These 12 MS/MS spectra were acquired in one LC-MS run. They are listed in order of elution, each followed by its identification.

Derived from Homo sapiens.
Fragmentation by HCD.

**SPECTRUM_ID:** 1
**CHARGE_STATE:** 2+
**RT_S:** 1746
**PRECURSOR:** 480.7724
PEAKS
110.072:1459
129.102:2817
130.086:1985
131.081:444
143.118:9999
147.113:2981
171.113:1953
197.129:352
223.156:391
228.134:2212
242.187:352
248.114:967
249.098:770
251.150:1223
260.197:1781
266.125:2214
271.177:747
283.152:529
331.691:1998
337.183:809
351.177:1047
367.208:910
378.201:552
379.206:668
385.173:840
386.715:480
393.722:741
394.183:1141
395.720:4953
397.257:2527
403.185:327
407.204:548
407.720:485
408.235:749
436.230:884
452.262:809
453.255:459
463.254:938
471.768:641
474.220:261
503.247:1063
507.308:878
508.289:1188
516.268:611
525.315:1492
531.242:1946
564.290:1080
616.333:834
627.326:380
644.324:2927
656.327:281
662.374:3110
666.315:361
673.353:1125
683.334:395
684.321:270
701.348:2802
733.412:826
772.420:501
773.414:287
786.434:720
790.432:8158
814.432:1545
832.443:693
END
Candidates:
- (ac)-QGAHKHIK (0.90)
Peak assignments: 147.113 y1, 129.102 y1-H2O, 701.348 b6, 397.257 y3, 266.125 int. GAH, 130.086 y1-NH3, 260.197 y2, 814.432 b7, 110.072 immonium H, 673.353 a6, 564.290 b5, 351.177 b6 2+, 786.434 a7, 471.768 parent-H2O 2+, 407.720 b7 2+, 683.334 b6-H2O, 242.187 y2-H2O, 684.321 b6-NH3

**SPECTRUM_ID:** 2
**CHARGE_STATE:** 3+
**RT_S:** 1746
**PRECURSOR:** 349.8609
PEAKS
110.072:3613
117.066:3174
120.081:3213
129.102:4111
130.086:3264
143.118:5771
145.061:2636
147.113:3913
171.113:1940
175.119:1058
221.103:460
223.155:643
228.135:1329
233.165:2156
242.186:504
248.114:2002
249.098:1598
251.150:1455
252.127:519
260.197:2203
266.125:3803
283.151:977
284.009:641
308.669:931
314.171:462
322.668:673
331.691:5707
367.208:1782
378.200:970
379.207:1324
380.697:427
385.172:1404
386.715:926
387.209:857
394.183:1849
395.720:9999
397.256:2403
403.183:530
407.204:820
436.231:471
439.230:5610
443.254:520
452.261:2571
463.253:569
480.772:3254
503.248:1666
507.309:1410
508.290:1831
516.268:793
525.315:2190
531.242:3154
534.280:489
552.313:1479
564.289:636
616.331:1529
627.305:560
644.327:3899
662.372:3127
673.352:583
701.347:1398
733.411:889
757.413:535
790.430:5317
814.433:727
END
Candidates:
- SGIGAHQHLK (0.99)
Peak assignments: 395.720 y7 2+, 143.118 int. GI-CO, 331.691 y5 2+, 790.430 y7, 129.102 y1-H2O, 147.113 y1, 266.125 int. HQ, 110.072 immonium H, 130.086 y1-NH3, 480.772 y9 2+, 117.066 a2, 662.372 y5, 145.061 b2, 452.261 y8 2+, 397.256 y3, 260.197 y2, 525.315 y4, 171.113 int. GI, 394.183 int. GAHQ, 508.290 y4-NH3, 367.208 y6 2+, 251.150 int. HL, 228.135 int. GIG, 379.207 int. QHL, 733.411 y6, 387.209 y7-NH3 2+, 516.268 int. HQHL, 223.155 int. HL-CO, 403.183 int. HQH, 242.186 y2-H2O

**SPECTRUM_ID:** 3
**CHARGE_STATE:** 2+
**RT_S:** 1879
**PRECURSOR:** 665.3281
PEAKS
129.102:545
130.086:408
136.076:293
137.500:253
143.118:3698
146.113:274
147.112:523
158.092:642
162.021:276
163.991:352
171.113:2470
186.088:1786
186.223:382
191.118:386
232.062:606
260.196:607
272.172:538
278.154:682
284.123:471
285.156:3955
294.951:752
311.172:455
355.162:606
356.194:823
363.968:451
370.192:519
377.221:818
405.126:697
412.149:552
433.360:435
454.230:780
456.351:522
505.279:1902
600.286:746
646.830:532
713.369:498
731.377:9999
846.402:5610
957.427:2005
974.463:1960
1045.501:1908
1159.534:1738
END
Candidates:
- AVNAQDPEGAVMK (0.99)
Peak assignments: 731.377 y7, 846.402 y8, 285.156 b3, 143.118 a2, 171.113 b2, 957.427 y9-NH3, 974.463 y9, 1045.501 y10, 505.279 y5, 186.088 int. NA, 1159.534 y11, 356.194 b4, 377.221 y3, 454.230 int. PEGAV, 278.154 y2, 158.092 int. NA-CO, 355.162 int. PEGA, 129.102 y1-H2O, 147.112 y1, 713.369 y7-H2O, 284.123 int. PEG, 130.086 y1-NH3

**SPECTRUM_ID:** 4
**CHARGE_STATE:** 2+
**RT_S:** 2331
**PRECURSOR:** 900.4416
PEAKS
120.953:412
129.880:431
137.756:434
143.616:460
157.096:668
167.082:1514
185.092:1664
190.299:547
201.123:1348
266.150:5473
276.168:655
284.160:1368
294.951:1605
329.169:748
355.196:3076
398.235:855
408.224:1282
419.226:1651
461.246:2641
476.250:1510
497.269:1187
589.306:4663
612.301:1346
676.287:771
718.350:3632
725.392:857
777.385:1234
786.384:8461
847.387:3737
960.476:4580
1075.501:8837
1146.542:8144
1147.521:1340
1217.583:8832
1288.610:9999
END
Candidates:
- EVPSVAAADLEEGAGQTR (0.99)
Peak assignments: 1288.610 y13, 1075.501 y10, 1217.583 y12, 786.384 y16 2+, 1146.542 y11, 266.150 int. VPS-H2O, 589.306 y6, 960.476 y9, 847.387 y8, 718.350 y7, 355.196 int. PSVA, 461.246 y4, 185.092 int. PS, 167.082 int. PS-H2O, 284.160 int. VPS, 201.123 a2, 777.385 y16-H2O 2+, 497.269 int. PSVAAA, 725.392 b8, 157.096 int. PS-CO, 276.168 y2

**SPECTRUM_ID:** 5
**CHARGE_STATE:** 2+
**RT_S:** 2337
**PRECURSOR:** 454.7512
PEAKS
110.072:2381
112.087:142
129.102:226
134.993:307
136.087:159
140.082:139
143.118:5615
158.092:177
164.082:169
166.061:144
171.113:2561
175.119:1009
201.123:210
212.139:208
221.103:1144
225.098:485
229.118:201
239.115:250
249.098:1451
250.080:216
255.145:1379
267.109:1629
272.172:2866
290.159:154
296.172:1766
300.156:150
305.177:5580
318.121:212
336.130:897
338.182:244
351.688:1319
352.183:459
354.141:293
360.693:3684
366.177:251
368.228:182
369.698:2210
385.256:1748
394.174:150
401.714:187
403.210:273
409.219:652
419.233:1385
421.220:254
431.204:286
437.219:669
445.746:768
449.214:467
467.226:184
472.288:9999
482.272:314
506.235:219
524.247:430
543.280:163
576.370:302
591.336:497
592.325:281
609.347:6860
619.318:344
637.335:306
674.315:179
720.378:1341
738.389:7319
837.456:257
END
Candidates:
- AVEHSLPR (0.99)
Peak assignments: 472.288 y4, 738.389 y6, 609.347 y5, 143.118 a2, 305.177 y5 2+, 360.693 y6-H2O 2+, 272.172 y2, 171.113 b2, 110.072 immonium H, 369.698 y6 2+, 296.172 y5-H2O 2+, 385.256 y3, 267.109 int. EH, 249.098 int. EH-H2O, 419.233 y7 2+, 255.145 y2-NH3, 720.378 y6-H2O, 175.119 y1, 336.130 int. EHS-H2O, 445.746 parent-H2O 2+, 437.219 b4, 409.219 a4, 591.336 y5-H2O, 225.098 int. HS, 524.247 b5, 619.318 b6-H2O, 637.335 b6, 354.141 int. EHS, 592.325 y5-NH3, 837.456 y7, 366.177 int. VEH, 239.115 int. EH-CO, 338.182 int. HSL, 506.235 b5-H2O, 201.123 int. SL, 229.118 int. VE, 467.226 int. EHSL, 368.228 y3-NH3, 158.092 y1-NH3, 300.156 b3, 112.087 immonium R-NH3

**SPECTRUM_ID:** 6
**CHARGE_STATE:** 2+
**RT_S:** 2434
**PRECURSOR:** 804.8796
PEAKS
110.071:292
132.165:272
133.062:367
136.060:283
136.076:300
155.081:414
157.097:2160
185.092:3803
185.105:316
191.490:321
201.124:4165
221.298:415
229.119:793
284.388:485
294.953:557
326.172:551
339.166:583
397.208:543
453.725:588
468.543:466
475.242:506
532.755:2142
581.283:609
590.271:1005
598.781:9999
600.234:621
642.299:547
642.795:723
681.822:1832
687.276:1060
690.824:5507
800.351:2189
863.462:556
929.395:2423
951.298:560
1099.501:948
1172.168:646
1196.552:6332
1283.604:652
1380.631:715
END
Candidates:
- DLPSPGLELSGDHASN (0.99)
Peak assignments: 598.781 y12 2+, 1196.552 y12, 690.824 y14 2+, 201.124 a2, 185.092 int. PS, 929.395 y9, 800.351 y8, 157.097 int. PS-CO, 681.822 y14-H2O 2+, 687.276 y7, 590.271 y12-NH3 2+, 1099.501 y11, 229.119 b2, 642.795 y13 2+ isotope, 1380.631 y14, 1283.604 y13, 600.234 y6, 339.166 int. PSPG, 326.172 b3, 642.299 y13 2+, 397.208 int. PGLE, 155.081 int. PG, 133.062 y1, 110.071 immonium H

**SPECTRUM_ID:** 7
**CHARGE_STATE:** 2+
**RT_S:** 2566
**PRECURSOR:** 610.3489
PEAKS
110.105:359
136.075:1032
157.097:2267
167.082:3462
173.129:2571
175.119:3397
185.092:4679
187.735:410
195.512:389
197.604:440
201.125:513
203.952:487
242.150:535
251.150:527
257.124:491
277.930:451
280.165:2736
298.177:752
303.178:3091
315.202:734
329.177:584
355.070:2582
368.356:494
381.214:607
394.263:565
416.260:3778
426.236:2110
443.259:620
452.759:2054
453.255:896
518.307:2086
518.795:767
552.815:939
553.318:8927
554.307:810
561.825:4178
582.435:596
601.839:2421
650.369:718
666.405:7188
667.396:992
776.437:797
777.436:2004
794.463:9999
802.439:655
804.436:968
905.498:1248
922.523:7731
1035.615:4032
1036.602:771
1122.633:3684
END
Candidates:
- PSLQQLHLQR (0.99)
Peak assignments: 794.463 y6, 553.318 y4, 922.523 y7, 666.405 y5, 185.092 b2, 561.825 y9 2+, 1035.615 y8, 416.260 y3, 1122.633 y9, 167.082 b2-H2O, 175.119 y1, 303.178 y2, 280.165 b3-H2O, 173.129 int. SL-CO, 601.839 parent-NH3 2+, 157.097 a2, 426.236 b4, 518.307 y8 2+, 777.436 y6-NH3, 905.498 y7-NH3, 804.436 b7, 552.815 y9-H2O 2+, 453.255 y7-NH3 2+, 776.437 a7, 298.177 b3, 242.150 int. LQ, 251.150 int. LH, 201.125 int. SL, 257.124 int. QQ

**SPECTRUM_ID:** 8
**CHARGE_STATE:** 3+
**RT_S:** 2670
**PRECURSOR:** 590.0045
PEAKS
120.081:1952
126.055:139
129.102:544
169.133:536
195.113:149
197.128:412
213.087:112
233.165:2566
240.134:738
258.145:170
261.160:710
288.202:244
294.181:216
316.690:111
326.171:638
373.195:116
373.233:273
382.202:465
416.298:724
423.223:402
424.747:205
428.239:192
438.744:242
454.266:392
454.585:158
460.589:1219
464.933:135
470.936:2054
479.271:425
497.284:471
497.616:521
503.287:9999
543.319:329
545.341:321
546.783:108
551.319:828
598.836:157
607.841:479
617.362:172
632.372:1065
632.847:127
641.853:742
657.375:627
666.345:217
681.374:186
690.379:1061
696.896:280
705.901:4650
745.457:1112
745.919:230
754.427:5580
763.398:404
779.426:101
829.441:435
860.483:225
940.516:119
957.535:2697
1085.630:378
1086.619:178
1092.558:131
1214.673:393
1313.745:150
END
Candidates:
- FLPPVEKPDLSELRK (0.99)
Peak assignments: 503.287 y13 3+, 754.427 y13 2+, 705.901 y12 2+, 957.535 y8, 233.165 a2, 470.936 y12 3+, 120.081 immonium F, 745.457 y6, 632.372 y5, 551.319 int. PPVEK, 240.134 int. EK-H2O, 416.298 y3, 261.160 b2, 326.171 int. PVE, 657.375 y11 2+, 129.102 y1-H2O, 169.133 int. PV-CO, 607.841 y10 2+, 479.271 y8 2+, 197.128 int. PV, 423.223 int. PPVE, 1214.673 y10, 454.266 int. PVEK, 1085.630 y9, 543.319 y9 2+, 545.341 y4, 696.896 y12-H2O 2+, 373.233 y6 2+, 745.919 y13-NH3 2+, 860.483 y7, 666.345 int. PVEKPD, 294.181 int. PPV, 258.145 int. EK, 598.836 y10-H2O 2+, 1313.745 y11, 195.113 int. PP, 940.516 y8-NH3, 213.087 int. PD, 316.690 y5 2+

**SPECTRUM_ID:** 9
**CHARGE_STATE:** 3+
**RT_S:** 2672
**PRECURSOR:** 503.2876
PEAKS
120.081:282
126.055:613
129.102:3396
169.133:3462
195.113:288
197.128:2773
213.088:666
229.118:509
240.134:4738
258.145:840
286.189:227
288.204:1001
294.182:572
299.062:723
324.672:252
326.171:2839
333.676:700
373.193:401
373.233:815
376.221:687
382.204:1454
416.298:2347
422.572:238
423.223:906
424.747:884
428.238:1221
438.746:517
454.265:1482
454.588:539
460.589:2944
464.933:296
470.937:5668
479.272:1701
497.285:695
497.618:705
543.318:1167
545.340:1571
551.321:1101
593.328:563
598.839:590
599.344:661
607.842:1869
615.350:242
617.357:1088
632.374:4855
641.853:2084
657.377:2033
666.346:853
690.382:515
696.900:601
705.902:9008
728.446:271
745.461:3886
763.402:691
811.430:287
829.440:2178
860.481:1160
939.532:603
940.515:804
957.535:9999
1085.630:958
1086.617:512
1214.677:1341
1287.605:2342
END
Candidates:
- PPVEKPDLSELRK (0.99)
Peak assignments: 957.535 y8, 705.902 y12 2+, 470.937 y12 3+, 632.374 y5, 240.134 int. EK-H2O, 745.461 y6, 169.133 int. PV-CO, 129.102 y1-H2O, 326.171 int. PVE, 197.128 int. PV, 416.298 y3, 657.377 y11 2+, 607.842 y10 2+, 479.272 y8 2+, 545.340 y4, 454.265 int. PVEK, 382.204 b7 2+, 1214.677 y10, 543.318 y9 2+, 860.481 y7, 551.321 b5, 1085.630 y9, 423.223 b4, 666.346 int. PVEKPD, 258.145 int. EK, 373.233 y6 2+, 940.515 y8-NH3, 497.618 parent-NH3 3+, 497.285 parent-H2O 3+, 763.402 b7, 213.088 int. PD, 599.344 y10-H2O 2+ isotope, 939.532 y8-H2O, 696.900 y12-H2O 2+, 598.839 y10-H2O 2+, 294.182 b3, 438.746 b8 2+, 229.118 int. VE, 373.193 b7-H2O 2+, 195.113 b2, 615.350 y5-NH3, 286.189 y2-NH3

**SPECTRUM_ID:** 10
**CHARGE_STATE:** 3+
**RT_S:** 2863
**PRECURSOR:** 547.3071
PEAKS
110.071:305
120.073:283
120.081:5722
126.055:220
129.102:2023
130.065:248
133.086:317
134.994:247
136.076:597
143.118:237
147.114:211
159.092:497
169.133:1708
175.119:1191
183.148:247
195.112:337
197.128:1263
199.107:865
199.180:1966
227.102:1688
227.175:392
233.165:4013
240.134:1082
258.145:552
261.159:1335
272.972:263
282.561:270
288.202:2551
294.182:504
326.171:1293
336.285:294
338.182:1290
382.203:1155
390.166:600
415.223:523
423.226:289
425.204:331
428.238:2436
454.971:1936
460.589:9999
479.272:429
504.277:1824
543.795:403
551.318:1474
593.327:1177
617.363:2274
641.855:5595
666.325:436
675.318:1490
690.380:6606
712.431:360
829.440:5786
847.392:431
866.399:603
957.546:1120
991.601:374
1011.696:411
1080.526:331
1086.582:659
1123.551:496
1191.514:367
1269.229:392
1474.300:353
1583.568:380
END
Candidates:
- FLPPVEKPDLSELR (0.99)
Peak assignments: 460.589 y12 3+, 690.380 y12 2+, 829.440 y7, 120.081 immonium F, 641.855 y11 2+, 233.165 a2, 288.202 y2, 428.238 y11 3+, 617.363 y5, 504.277 y4, 169.133 int. PV-CO, 551.318 int. PPVEK, 261.159 b2, 326.171 int. PVE, 197.128 int. PV, 175.119 y1, 593.327 y10 2+, 957.546 y8, 240.134 int. EK-H2O, 1086.582 y9, 258.145 int. EK, 415.223 y7 2+, 294.182 int. PPV, 479.272 y8 2+, 543.795 y9 2+, 195.112 int. PP, 423.226 int. PPVE

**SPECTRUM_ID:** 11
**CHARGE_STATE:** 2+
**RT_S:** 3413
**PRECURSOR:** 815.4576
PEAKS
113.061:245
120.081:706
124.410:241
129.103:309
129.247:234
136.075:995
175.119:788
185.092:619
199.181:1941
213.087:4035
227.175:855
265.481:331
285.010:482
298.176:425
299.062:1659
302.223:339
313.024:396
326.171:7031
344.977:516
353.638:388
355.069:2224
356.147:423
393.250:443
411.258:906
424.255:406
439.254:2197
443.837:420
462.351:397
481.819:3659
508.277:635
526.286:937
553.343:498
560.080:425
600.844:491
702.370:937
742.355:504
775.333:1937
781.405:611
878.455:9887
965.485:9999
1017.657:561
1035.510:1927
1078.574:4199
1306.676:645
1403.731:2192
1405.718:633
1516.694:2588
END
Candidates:
- ILPDLLSPYQMAIR (0.99)
Peak assignments: 965.485 y8, 878.455 y7, 326.171 int. LPD, 1078.574 y9, 213.087 int. PD, 439.254 b4, 1403.731 y12, 199.181 a2, 136.075 immonium Y, 526.286 int. PDLLS, 702.370 y12 2+, 411.258 a4, 227.175 b2, 175.119 y1, 1306.676 y11, 185.092 int. SP, 781.405 y6, 298.176 int. LSP

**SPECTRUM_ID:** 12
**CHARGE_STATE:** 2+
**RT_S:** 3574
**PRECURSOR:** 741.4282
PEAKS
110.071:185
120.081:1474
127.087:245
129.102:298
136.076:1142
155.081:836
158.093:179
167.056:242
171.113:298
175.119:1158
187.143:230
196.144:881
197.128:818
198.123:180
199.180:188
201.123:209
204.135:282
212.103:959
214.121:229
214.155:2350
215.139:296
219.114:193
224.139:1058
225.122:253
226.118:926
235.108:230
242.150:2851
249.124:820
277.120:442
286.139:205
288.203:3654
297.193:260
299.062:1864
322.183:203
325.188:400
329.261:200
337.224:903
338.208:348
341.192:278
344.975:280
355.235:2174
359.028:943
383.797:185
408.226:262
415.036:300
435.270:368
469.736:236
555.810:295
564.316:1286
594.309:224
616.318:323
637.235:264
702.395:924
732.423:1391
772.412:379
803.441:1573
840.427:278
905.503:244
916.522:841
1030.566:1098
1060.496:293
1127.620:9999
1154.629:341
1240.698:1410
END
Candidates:
- QLLPNLTWLDLR (0.99)
Peak assignments: 1127.620 y9, 288.203 y2, 242.150 b2, 214.155 a2, 355.235 b3, 803.441 y6, 1240.698 y10, 732.423 parent-H2O 2+, 564.316 y9 2+, 175.119 y1, 1030.566 y8, 224.139 b2-H2O, 212.103 int. PN, 702.395 y5, 337.224 b3-H2O, 916.522 y7, 197.128 int. LT-H2O, 325.188 int. LPN, 338.208 b3-NH3, 215.139 int. LT, 225.122 b2-NH3, 187.143 int. LT-CO, 158.093 y1-NH3